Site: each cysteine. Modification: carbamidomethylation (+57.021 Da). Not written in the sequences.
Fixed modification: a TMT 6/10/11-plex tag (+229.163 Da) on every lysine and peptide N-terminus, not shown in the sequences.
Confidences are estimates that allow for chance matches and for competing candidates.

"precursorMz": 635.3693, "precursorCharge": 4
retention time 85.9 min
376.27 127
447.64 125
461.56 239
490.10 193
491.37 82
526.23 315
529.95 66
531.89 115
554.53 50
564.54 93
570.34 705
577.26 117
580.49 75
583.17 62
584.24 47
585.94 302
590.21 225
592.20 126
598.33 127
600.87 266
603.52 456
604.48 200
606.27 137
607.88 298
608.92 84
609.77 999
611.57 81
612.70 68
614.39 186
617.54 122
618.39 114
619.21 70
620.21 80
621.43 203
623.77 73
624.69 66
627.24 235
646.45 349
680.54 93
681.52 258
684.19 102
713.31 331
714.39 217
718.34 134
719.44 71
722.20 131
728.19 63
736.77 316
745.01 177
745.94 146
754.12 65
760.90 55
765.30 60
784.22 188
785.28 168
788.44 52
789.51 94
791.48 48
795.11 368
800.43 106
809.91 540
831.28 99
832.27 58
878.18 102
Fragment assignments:
376.27: y(1)
490.10: y(2)
718.34: y(4)
831.28: y(5)
745.01: y(9)^2
809.91: y(10)^2
878.18: y(11)^2
585.94: y(11)^3
713.31: b(4)
784.22: b(5)
603.52: y(3) or y(12)-H2O^3
719.44: y(4)+i
832.27: y(5)+i
Sequence: QLIEAHEQGKDIDLNK, 0.99
Formula: C103[13C]12H191N26[15N]3O34
Precursor error: +2.3 ppm
Intensity explained: 25%
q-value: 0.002
Protein: Elongator complex protein 3 (ELP3, Q9H9T3)
Precursor neutral mass: 2537.448 Da

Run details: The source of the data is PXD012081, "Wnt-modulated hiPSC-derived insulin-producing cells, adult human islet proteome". The sample under study is from Homo sapiens. Sample conditions: run type: fraction series; material: hiPSC-derived pancreatic endocrine cells and adult pancreatic islets (mixed in TMT pool); extract: basic pH reversed-phase peptide fraction. The peptides result from digestion with trypsin. The instrument was Orbitrap Fusion, and the fragmentation method was CID. The fragment scans are low resolution (about ±0.5 m/z).